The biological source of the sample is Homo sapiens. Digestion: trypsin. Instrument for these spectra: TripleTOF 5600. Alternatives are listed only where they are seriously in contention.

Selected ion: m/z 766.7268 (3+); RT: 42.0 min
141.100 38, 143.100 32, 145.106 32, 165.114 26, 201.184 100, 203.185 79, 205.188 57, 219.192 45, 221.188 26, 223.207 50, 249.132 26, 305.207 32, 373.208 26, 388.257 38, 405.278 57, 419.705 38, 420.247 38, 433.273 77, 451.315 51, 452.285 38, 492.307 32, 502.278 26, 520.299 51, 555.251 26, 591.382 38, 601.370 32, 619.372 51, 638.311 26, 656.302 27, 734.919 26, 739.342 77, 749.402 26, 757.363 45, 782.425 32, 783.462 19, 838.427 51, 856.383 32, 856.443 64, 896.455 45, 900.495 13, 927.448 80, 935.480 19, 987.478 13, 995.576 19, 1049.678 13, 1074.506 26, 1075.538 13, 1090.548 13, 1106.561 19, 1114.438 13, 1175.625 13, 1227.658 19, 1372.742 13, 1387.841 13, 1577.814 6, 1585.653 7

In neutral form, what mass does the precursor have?
M = (m/z − 1.00728) × 3 = 2297.159 Da.

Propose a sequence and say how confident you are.
[iTRAQ8plex]-TC[Methylthio]TTVAFTQVNSEDK[iTRAQ8plex] (almost certain, 99%)

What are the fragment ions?
int. TTVA at 373.208, y1 at 451.315, b2 at 555.251, b3 at 656.302, b4-18 at 739.342, y4 at 782.425, y5 at 896.455, b6 at 927.448, b7 at 1074.506, y7-17 at 1106.561